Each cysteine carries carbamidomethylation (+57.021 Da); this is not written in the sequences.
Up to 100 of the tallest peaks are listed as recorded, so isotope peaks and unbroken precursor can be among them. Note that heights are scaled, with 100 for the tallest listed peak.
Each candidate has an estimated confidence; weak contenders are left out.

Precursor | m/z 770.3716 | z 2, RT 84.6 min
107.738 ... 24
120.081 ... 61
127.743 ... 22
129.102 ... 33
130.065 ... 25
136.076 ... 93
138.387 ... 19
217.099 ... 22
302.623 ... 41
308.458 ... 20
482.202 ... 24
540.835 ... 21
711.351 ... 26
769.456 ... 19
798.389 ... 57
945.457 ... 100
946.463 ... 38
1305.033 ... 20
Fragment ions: 711.35 = y5, 798.39 = y6 +S, 945.46 = y7 +F, 482.20 = b4, 120.08 = immonium F, 136.08 = immonium Y, 946.46 = y7 M+1
Candidate peptides:
- FGYNIFSFFNQR - 90%
Modifications: none | Molecular formula: C75H98N18O18 | Calculated monoisotopic mass: 1538.7306 Da | Explained intensity: 60% | Backbone bonds with an ion: 4 of 11 | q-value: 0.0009 | Protein match: NADH-ubiquinone oxidoreductase chain 5 (ASPBRDRAFT_99870, A0A1L9U199) | Species: Aspergillus brasiliensis | Observed mass: 1538.729 Da

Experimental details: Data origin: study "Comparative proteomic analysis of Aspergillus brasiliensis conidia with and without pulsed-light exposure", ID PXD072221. Sample origin: Aspergillus brasiliensis CBS 101740. Experimental condition: strain: CBS 101740; material: conidia; treatment: untreated control; dose: 0 J/cm2. For digestion, trypsin was used. What were the spectra measured on? Q Exactive HF.